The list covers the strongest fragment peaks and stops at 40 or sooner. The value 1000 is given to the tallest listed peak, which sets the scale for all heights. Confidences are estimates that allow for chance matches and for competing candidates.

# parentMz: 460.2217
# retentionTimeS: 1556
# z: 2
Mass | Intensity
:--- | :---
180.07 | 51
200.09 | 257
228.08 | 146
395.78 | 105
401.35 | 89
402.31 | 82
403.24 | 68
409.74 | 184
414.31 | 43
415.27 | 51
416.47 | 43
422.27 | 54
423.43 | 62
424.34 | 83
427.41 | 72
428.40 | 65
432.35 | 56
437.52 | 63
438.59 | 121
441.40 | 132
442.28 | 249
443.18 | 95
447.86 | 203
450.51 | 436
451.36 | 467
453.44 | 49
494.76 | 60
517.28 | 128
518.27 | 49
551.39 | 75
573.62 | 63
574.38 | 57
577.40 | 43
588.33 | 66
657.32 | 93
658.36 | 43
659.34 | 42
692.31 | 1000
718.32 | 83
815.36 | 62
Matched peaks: a2 at 200.09 | b2 at 228.08 | precursor-18(2+) at 451.36 | y5 at 577.40 | y6 at 692.31
Likeliest peptide: NIDDDSIK
Chance of being right: 95%
Mass error: -0.6 ppm | Cleavages seen: 2 of 7 | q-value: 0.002 | From protein: Uncharacterized protein (CD630_27160, Q183F1) | Residues: 598-605 | Neutral mass: 918.429 Da | Order not fixed by the main ion series: N1-I2, D4-K8

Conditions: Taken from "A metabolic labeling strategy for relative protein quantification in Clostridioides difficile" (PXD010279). Species of origin: Clostridioides difficile 630. Conditions of this sample: strain: 630Δerm; material: cells; extract: cytosolic protein fraction; medium: brain heart infusion (BHI) complex medium; time: late exponential phase; internal standard: 15N-labelled cells grown on 15N-CDCM. The protease used was trypsin. Instrument: LTQ Orbitrap Velos (fragmentation by CID). MS2 resolution: low (0.5 m/z tolerance).